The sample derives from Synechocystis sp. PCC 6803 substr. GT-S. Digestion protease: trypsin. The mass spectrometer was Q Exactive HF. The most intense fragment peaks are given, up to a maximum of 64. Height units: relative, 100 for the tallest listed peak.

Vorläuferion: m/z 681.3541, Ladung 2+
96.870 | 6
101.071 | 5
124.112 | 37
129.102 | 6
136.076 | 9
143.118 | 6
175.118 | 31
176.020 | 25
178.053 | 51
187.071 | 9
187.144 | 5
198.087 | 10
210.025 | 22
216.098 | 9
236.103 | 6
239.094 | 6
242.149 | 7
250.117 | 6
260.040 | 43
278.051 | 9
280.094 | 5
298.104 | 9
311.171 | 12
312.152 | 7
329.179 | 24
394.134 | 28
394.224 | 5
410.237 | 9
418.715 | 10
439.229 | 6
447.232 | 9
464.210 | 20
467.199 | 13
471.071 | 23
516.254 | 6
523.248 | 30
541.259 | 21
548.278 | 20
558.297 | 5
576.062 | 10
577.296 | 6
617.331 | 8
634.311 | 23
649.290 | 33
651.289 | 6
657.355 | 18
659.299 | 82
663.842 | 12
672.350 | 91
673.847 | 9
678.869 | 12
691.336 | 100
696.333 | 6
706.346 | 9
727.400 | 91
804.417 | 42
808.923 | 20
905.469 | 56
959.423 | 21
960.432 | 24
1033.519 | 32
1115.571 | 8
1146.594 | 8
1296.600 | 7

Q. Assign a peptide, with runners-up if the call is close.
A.
1) QSLQTLGGISSDR - almost certain

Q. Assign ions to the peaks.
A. 691.336 (y7) | 672.350 (precursor-H2O²⁺) | 905.469 (y9) | 804.417 (y8) | 1033.519 (y10) | 175.118 (y1) | 329.179 (b3) | 634.311 (y6) | 541.259 (b5-NH3) | 464.210 (y4) | 311.171 (b3-H2O) | 198.087 (b2-H2O) | 216.098 (b2) | 1146.594 (y11) | 617.331 (y12²⁺) | 312.152 (b3-NH3) | 577.296 (y5) | 439.229 (b4-H2O) | 558.297 (b5) | 101.071 (a1)

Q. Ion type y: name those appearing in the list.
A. y1, y4, y5, y6, y7, y8, y9, y10, y11 and y12.

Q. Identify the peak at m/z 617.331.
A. The identity of the m/z 617.331 peak is y12²⁺: the last 12 residues (SLQTLGGISSDR), charge 2+.